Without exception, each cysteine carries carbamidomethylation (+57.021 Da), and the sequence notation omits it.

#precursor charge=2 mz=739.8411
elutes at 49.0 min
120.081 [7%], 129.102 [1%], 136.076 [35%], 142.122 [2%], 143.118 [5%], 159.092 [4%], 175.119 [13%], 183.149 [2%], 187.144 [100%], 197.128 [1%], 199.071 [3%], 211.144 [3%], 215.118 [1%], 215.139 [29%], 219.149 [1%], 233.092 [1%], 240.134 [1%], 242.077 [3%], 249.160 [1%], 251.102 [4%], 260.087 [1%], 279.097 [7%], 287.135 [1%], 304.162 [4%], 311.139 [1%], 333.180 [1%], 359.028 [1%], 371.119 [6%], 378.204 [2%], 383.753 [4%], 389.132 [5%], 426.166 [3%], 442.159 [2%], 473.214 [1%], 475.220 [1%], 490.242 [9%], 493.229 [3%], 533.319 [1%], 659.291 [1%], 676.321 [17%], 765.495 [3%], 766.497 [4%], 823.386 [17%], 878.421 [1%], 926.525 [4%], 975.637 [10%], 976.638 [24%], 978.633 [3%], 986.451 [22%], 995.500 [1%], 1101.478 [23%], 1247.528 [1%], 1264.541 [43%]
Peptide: TLYDYFWWER (very strong)
Mods: none; Calculated monoisotopic mass: 1477.6667 Da; Share of listed intensity explained: 78%; Bond coverage: 8 of 9; Protein's organism: Homo sapiens; Observed mass: 1477.668 Da
Matched peaks: y1 = 175.119, y2 = 304.162, y3 = 490.242, y4 = 676.321, y5 = 823.386, y6 = 986.451, y7 = 1101.478, y8 = 1264.541, b2 = 215.139, b3 = 378.204, b4 = 493.229, y2-NH3 = 287.135, y3-NH3 = 473.214, y4-NH3 = 659.291, b2-H2O = 197.128, b4-H2O = 475.220, a2 = 187.144, int(YD-CO) = 251.102, int(YD) = 279.097, int(YF) = 311.139, int(DYF) = 426.166, int(YDY) = 442.159, Imm-F = 120.081, Imm-Y = 136.076, Imm-W = 159.092

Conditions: The sample was prepared from Homo sapiens. The sample: run type: fraction series; strain: MHCC97H; material: cells; health: hepatocellular carcinoma; method: Q Exactive, data-dependent LC-MS/MS; fraction: fraction 13. The experiment used HCD for fragmentation.